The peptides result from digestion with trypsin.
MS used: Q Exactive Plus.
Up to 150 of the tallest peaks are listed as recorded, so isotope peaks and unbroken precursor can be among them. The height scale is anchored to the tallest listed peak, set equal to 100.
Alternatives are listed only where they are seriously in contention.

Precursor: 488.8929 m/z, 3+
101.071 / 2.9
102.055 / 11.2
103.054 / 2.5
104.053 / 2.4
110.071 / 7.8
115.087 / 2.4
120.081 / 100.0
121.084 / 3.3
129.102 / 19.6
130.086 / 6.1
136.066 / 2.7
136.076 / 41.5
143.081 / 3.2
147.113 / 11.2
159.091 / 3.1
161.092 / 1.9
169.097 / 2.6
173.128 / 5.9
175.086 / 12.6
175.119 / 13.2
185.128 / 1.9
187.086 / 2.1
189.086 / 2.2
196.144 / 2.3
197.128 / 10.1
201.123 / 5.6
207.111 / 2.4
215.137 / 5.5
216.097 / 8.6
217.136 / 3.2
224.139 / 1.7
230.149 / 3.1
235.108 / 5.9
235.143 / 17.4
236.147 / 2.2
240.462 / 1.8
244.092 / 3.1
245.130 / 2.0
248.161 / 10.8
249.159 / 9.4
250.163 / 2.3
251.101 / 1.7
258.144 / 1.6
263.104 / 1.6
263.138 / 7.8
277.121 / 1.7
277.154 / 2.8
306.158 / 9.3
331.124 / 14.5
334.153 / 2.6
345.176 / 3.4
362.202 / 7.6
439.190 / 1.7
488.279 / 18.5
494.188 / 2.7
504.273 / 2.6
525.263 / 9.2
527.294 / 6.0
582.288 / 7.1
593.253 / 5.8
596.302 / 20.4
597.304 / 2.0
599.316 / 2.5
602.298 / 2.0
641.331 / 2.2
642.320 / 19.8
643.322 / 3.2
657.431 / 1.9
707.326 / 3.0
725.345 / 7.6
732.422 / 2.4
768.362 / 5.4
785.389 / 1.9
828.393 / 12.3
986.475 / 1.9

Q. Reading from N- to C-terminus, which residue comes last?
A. K (lysine).

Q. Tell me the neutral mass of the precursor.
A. 1463.657 Da, where the mass equals 3 times (m/z − 1.00728).

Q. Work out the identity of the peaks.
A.
* 147.113 = y1 +K
* 248.161 = y2 +T
* 362.202 = y3 +N
* 525.263 = y4 +Y
* 596.302 = y5 +A
* 725.345 = y6 +E
* 263.138 = b2 +VY
* 593.253 = b5 +SQD
* 129.102 = y1-H2O
* 130.086 = y1-NH3
* 230.149 = y2-H2O
* 345.176 = y3-NH3
* 707.326 = y6-H2O
* 245.130 = b2-H2O
* 235.143 = a2
* 207.111 = int AY-CO
* 216.097 = int SQ
* 235.108 = int AY
* 244.092 = int QD
* 251.101 = int YS
* 263.104 = int DF
* 331.124 = int SQD
* 494.188 = int YSQD
* 101.071 = immonium Q
* 102.055 = immonium E
* 120.081 = immonium F
* 136.076 = immonium Y
* 121.084 = immonium F isotope
* 236.147 = a2 isotope
* 597.304 = y5 isotope

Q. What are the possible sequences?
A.
  VYSQDFEAYNTK, 99%